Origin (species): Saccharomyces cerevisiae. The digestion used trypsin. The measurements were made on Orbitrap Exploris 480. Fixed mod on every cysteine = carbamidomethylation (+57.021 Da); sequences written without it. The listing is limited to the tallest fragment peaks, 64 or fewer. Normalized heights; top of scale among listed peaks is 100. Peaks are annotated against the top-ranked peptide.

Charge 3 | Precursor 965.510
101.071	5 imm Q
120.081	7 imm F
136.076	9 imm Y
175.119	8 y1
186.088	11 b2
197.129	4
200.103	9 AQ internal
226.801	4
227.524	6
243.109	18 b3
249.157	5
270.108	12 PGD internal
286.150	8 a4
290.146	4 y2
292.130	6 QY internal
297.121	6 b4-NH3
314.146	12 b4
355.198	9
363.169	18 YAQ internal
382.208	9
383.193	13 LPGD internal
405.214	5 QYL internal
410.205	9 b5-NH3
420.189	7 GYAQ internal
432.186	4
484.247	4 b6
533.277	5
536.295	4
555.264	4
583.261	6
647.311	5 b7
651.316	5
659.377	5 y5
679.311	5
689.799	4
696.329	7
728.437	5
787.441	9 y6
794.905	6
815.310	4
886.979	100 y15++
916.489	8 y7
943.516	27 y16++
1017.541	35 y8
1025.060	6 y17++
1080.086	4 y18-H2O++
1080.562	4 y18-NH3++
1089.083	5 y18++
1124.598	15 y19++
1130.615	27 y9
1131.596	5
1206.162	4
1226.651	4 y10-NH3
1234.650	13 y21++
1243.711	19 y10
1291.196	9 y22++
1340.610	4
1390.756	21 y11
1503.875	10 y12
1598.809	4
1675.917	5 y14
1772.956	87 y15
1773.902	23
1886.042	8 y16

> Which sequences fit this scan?
GQGALGYAQYLPGDIFLLTEQQLKDR
Probability: 0.99

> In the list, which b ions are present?
b2, b3, b4, b6 and b7.

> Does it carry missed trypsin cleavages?
Uncut after K24; total 1.

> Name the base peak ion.
The ion observed at m/z 886.979 is y15++. It represents the last 15 residues (PGDIFLLTEQQLKDR), charge 2+.